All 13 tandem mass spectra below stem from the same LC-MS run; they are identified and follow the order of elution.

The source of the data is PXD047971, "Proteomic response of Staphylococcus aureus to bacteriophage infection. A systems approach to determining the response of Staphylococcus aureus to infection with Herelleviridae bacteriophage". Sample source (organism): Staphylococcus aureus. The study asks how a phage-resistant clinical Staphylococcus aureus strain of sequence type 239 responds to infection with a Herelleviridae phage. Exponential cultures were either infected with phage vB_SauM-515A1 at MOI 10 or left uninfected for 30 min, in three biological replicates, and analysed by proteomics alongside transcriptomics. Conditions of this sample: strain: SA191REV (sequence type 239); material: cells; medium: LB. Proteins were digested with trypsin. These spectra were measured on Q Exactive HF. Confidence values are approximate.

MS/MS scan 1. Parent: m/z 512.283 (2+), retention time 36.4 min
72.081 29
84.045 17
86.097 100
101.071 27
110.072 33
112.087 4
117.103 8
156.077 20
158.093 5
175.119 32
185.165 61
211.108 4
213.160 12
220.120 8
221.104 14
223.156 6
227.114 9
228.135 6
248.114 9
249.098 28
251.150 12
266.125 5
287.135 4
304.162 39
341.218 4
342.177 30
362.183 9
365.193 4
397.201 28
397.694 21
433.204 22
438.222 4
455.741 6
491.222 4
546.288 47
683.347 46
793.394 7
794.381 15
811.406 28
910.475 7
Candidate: IVQHLEER
Assignment confidence: firm
Chemical formula: C44H74N14O14
Protein's organism: Staphylococcus aureus
Order taken from the database: none
Annotation: y1 = 175.12 | y2 = 304.16 | y3 = 433.20 | y4 = 546.29 | y5 = 683.35 | y5(2+) = 342.18 | y6 = 811.41 | y7 = 910.48 | y7(2+) = 455.74 | b2 = 213.16 | b3 = 341.22 | y1-NH3 = 158.09 | y2-NH3 = 287.14 | y6-H2O = 793.39 | y6-NH3 = 794.38 | y6-H2O(2+) = 397.20 | y6-NH3(2+) = 397.69 | a2 = 185.17 | int HL-CO = 223.16 | int VQ = 228.14 | int HL = 251.15 | int QH = 266.13 | int VQH = 365.19 | imm. V = 72.08 | imm. E-H2O = 84.05 | imm. L/I = 86.10 | imm. Q = 101.07 | imm. H = 110.07 | imm. R-NH3 = 112.09

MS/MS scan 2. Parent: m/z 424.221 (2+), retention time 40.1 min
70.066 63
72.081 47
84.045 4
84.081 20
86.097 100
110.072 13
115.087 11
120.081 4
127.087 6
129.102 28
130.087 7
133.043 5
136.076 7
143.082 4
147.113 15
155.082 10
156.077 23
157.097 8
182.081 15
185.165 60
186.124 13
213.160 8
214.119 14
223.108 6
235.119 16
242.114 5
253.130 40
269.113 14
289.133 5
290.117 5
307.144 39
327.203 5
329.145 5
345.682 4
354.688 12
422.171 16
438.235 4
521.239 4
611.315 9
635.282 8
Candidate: LVNVDC[+57.0215]K
Assignment confidence: firm
Chemical formula: C35H62N10O12S
Protein's organism: Staphylococcus aureus
Order taken from the database: L1-V2
Annotation: y1 = 147.11 | y2 = 307.14 | y3 = 422.17 | y4 = 521.24 | y5 = 635.28 | b2 = 213.16 | b3 = 327.20 | y1-H2O = 129.10 | y1-NH3 = 130.09 | y2-H2O = 289.13 | y2-NH3 = 290.12 | a2 = 185.17 | int VN-CO = 186.12 | int VN = 214.12 | int NVD = 329.15 | imm. V = 72.08 | imm. K-NH3 = 84.08 | imm. L/I = 86.10 | imm. C(cam) = 133.04

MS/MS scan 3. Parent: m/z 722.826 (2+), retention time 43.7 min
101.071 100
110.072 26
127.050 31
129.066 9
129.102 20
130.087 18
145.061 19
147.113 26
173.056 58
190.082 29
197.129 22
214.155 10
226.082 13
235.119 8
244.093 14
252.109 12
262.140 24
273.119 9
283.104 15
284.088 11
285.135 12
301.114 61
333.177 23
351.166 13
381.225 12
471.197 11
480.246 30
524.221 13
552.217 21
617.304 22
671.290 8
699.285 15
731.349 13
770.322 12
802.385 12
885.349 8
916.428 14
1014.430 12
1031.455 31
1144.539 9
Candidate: GDQIDNANHFADK
Assignment confidence: firm
Chemical formula: C60H89N19O23
Protein's organism: Staphylococcus aureus
Order taken from the database: G1-D2
Annotation: y1 = 147.11 | y2 = 262.14 | y3 = 333.18 | y4 = 480.25 | y5 = 617.30 | y6 = 731.35 | y7 = 802.39 | y8 = 916.43 | y9 = 1031.46 | y10 = 1144.54 | b2 = 173.06 | b3 = 301.11 | y1-H2O = 129.10 | y1-NH3 = 130.09 | y9-NH3 = 1014.43 | b3-H2O = 283.10 | b3-NH3 = 284.09 | a2 = 145.06 | a3 = 273.12 | int DQ = 244.09 | int NH = 252.11 | int HF = 285.14 | int HFAD = 471.20 | imm. Q = 101.07 | imm. H = 110.07

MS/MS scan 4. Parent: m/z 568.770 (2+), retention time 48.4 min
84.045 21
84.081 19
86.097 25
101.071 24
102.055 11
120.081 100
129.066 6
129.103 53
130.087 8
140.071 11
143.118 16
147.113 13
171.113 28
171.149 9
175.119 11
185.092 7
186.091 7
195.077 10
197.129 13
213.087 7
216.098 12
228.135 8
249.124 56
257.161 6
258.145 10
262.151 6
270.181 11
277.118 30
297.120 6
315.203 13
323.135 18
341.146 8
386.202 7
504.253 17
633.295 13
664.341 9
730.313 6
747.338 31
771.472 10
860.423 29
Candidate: FELNENQSR
Assignment confidence: firm
Chemical formula: C47H73N15O18
Protein's organism: Staphylococcus aureus
Order taken from the database: F1-E2, L3-E5
Annotation: y1 = 175.12 | y2 = 262.15 | y7 = 860.42 | b2 = 277.12 | b5 = 633.30 | b6 = 747.34 | a2 = 249.12 | int QS = 216.10 | int LN = 228.14 | imm. E-H2O = 84.05 | imm. L/I = 86.10 | imm. Q = 101.07 | imm. E = 102.06 | imm. F = 120.08

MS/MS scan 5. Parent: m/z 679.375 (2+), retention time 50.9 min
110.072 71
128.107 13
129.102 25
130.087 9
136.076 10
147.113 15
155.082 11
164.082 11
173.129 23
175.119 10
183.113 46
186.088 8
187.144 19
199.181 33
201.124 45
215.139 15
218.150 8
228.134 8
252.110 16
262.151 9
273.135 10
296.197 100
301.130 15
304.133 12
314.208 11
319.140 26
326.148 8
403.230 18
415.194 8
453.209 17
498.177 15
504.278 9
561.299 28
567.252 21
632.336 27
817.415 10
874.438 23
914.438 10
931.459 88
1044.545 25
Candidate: VTIIGGGQAGTNAAK
Assignment confidence: firm
Chemical formula: C57H100N18O20
Protein's organism: Staphylococcus aureus
Order taken from the database: V1-T2, G7-Q8, N12-A13
Annotation: y1 = 147.11 | y2 = 218.15 | y4 = 403.23 | y5 = 504.28 | y6 = 561.30 | y7 = 632.34 | y9 = 817.42 | y10 = 874.44 | y11 = 931.46 | y12 = 1044.55 | b2 = 201.12 | b3 = 314.21 | y1-H2O = 129.10 | y1-NH3 = 130.09 | y11-NH3 = 914.44 | b2-H2O = 183.11 | b3-H2O = 296.20 | a2 = 173.13 | int GQ = 186.09 | int TI-CO = 187.14 | int TI = 215.14 | int IGG = 228.13

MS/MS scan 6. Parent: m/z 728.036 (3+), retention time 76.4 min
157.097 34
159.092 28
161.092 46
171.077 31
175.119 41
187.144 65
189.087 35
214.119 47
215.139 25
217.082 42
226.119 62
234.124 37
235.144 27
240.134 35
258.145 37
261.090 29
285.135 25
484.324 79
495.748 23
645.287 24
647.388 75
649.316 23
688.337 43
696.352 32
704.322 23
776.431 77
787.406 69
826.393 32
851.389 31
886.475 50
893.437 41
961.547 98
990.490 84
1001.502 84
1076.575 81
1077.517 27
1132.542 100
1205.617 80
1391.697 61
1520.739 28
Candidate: GVTIEAIHFHSPPFTSDQAK
Assignment confidence: good
Chemical formula: C99H148N26O30
Protein's organism: Staphylococcus aureus
Order taken from the database: G1-V2, I4-H10, P13-F14, T15-K20
Annotation: y6 = 649.32 | y8 = 893.44 | y9 = 990.49 | y9(2+) = 495.75 | y10 = 1077.52 | b2 = 157.10 | b3 = 258.15 | b3-H2O = 240.13

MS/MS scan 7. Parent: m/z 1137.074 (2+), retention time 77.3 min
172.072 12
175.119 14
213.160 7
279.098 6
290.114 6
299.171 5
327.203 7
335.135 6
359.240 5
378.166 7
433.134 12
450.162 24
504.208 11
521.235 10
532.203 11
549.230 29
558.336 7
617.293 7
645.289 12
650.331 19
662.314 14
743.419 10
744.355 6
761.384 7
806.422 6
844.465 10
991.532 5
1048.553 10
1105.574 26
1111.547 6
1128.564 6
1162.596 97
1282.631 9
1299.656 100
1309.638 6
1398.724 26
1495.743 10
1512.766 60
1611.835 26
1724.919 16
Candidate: GNYDVLVNVHGGGFTGQAQAIR
Assignment confidence: firm
Chemical formula: C99H153N31O31
Protein's organism: Staphylococcus aureus
Order taken from the database: G1-N2, G16-Q17, A18-Q19, A20-I21
Annotation: y1 = 175.12 | y3 = 359.24 | y5 = 558.34 | y7 = 743.42 | y8 = 844.47 | y9 = 991.53 | y10 = 1048.55 | y11 = 1105.57 | y12 = 1162.60 | y13 = 1299.66 | y13(2+) = 650.33 | y14 = 1398.72 | y15 = 1512.77 | y16 = 1611.84 | y16(2+) = 806.42 | y17 = 1724.92 | b2 = 172.07 | b3 = 335.14 | b4 = 450.16 | b5 = 549.23 | b6 = 662.31 | b7 = 761.38 | b10 = 1111.55 | y15-NH3 = 1495.74 | b4-NH3 = 433.13 | b5-NH3 = 532.20 | b6-NH3 = 645.29 | b7-NH3 = 744.36 | a5 = 521.24 | p-NH3(2+) = 1128.56 | int VL = 213.16 | int YD = 279.10 | int LVN = 327.20 | int YDV = 378.17

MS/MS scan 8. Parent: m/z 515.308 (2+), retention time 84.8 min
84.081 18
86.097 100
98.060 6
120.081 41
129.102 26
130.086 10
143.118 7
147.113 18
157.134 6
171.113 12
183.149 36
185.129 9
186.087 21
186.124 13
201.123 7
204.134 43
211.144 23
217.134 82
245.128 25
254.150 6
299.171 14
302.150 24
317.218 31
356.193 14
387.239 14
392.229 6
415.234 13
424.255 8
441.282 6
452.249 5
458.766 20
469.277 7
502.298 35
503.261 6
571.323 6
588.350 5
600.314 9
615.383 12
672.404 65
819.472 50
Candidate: LPFGIGQIGK
Assignment confidence: firm
Chemical formula: C49H80N12O12
Protein's organism: Staphylococcus aureus
Order taken from the database: G6-Q7
Annotation: y1 = 147.11 | y2 = 204.13 | y3 = 317.22 | y5 = 502.30 | y6 = 615.38 | y7 = 672.40 | y8 = 819.47 | y9(2+) = 458.77 | b2 = 211.14 | b4 = 415.23 | y1-H2O = 129.10 | y1-NH3 = 130.09 | y2-H2O = 186.12 | a2 = 183.15 | a4 = 387.24 | int GI-CO = 143.12 | int GI = 171.11 | int GQ = 186.09 | int PF-CO = 217.13 | int PF = 245.13 | int IGQ = 299.17 | int PFG = 302.15 | int GIGQ = 356.19 | int PFGIGQ = 600.31 | imm. K-NH3 = 84.08 | imm. L/I = 86.10 | imm. F = 120.08

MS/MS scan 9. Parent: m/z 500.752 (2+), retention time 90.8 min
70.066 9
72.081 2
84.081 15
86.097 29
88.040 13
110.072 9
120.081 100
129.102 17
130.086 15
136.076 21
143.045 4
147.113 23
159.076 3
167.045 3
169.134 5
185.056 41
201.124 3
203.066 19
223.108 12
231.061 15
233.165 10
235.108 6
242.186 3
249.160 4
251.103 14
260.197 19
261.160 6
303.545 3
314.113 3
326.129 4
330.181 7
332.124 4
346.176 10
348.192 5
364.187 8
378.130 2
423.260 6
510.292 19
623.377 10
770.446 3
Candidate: DDFLSYLK
Assignment confidence: firm
Chemical formula: C47H69N9O15
Order taken from the database: none
Annotation: y1 = 147.11 | y2 = 260.20 | y3 = 423.26 | y4 = 510.29 | y5 = 623.38 | y6 = 770.45 | b2 = 231.06 | b3 = 378.13 | y1-H2O = 129.10 | y1-NH3 = 130.09 | y2-H2O = 242.19 | a1 = 88.04 | a2 = 203.07 | int LS = 201.12 | int SY-CO = 223.11 | int FL-CO = 233.17 | int SY = 251.10 | int FL = 261.16 | int FLS-H2O = 330.18 | int LSY-H2O = 346.18 | int FLS = 348.19 | int LSY = 364.19 | imm. K-NH3 = 84.08 | imm. L/I = 86.10 | imm. F = 120.08 | imm. Y = 136.08

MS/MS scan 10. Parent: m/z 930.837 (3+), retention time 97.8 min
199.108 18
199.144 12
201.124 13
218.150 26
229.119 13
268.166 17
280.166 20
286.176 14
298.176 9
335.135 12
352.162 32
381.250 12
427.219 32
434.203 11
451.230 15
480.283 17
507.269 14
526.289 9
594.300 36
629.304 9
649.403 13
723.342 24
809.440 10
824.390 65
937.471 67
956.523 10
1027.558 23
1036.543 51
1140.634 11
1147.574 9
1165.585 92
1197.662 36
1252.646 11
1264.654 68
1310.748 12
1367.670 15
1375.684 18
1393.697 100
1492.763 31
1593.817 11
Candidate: VVSLLHGSYALGLLDAEDKDTIYVAK
Assignment confidence: firm
Chemical formula: C127H204N30O40
Protein's organism: Staphylococcus aureus
Order taken from the database: L4-H6, G7-Y9, A16-K19, D20-I22, Y23-V24, A25-K26
Annotation: y2 = 218.15 | y4 = 480.28 | y7 = 809.44 | y11 = 1252.65 | y12 = 1367.67 | b2 = 199.14 | b3 = 286.18 | b6 = 649.40 | b9 = 956.52 | b10 = 1027.56 | b11 = 1140.63 | b12 = 1197.66 | b13 = 1310.75 | y2-NH3 = 201.12 | b3-H2O = 268.17 | b4-H2O = 381.25
Probably mixed in: GNPTVEVEVLTESGAFGR (2+, m/z 931.47): y5 = 507.27 | y6 = 594.30 | y7 = 723.34 | y8 = 824.39 | y9 = 937.47 | y10 = 1036.54 | y11 = 1165.59 | y12 = 1264.65 | y13 = 1393.70 | y14 = 1492.76 | y15 = 1593.82

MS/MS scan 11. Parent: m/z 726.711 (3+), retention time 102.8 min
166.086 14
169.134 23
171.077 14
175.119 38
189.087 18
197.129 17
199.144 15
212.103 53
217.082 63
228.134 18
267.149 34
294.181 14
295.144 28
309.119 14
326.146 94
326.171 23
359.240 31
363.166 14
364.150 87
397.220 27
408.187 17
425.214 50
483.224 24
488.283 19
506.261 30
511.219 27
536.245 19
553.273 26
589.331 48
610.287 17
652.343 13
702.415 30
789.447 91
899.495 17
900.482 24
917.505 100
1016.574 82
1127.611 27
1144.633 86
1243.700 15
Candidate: TDFFVPNNVQVQSLTEAIR
Assignment confidence: firm
Chemical formula: C97H152N26O31
Order taken from the database: T1-D2, P6-N8, A17-I18
Annotation: y1 = 175.12 | y3 = 359.24 | y4 = 488.28 | y5 = 589.33 | y6 = 702.42 | y7 = 789.45 | y8 = 917.51 | y9 = 1016.57 | y10 = 1144.63 | y11 = 1243.70 | b2 = 217.08 | b3 = 364.15 | b4 = 511.22 | b5 = 610.29 | y8-H2O = 899.50 | y8-NH3 = 900.48 | y10-NH3 = 1127.61 | a2 = 189.09 | a4 = 483.22 | int VP-CO = 169.13 | int VP = 197.13 | int PN = 212.10 | int VQ = 228.13 | int FF-CO = 267.15 | int FF = 295.14 | int PNN = 326.15 | int VPNN = 425.21 | int PNNVQ = 553.27 | int PNNVQV = 652.34

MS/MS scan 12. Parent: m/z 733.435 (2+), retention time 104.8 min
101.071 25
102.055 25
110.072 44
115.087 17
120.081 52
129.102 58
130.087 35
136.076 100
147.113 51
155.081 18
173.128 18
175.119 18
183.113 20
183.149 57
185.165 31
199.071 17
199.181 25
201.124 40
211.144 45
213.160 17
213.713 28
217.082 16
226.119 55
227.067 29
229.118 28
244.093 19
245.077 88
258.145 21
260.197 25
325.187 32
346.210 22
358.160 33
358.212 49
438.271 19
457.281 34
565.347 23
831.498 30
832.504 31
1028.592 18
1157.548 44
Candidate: LPQVINEAVEILK
Assignment confidence: good
Chemical formula: C67H116N16O20
Order taken from the database: L1-P2, Q3-V4, I5-I11
Annotation: y1 = 147.11 | y2 = 260.20 | y9 = 1028.59 | b2 = 211.14 | b4 = 438.27 | y1-H2O = 129.10 | y1-NH3 = 130.09 | a2 = 183.15 | imm. Q = 101.07 | imm. E = 102.06

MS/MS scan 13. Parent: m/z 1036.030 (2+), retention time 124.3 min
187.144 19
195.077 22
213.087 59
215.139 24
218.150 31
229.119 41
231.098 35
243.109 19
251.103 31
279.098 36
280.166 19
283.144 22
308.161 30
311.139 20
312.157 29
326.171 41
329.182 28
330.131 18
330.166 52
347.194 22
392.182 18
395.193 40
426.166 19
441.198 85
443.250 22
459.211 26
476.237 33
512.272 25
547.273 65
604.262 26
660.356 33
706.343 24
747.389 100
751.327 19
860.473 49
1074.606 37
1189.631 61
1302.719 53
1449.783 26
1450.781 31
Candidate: ETLDYFIDTLISIAEEAK
Assignment confidence: firm
Chemical formula: C94H147N19O33
Protein's organism: Staphylococcus aureus
Order taken from the database: E1-T2, L3-D4, T9-L10, A17-K18
Annotation: y2 = 218.15 | y3 = 347.19 | y4 = 476.24 | y5 = 547.27 | y6 = 660.36 | y7 = 747.39 | y8 = 860.47 | y10 = 1074.61 | y11 = 1189.63 | y12 = 1302.72 | y13 = 1449.78 | b2 = 231.10 | b4 = 459.21 | y3-H2O = 329.18 | y3-NH3 = 330.17 | b2-H2O = 213.09 | b3-H2O = 326.17 | b4-H2O = 441.20 | b5-H2O = 604.26 | b6-H2O = 751.33 | int TL-CO = 187.14 | int TL = 215.14 | int LD = 229.12 | int DY-CO = 251.10 | int DY = 279.10 | int YF-CO = 283.14 | int YF = 311.14 | int AEE = 330.13 | int LDY = 392.18 | int DYF = 426.17 | int IDTL = 443.25 | y13 iso1 = 1450.78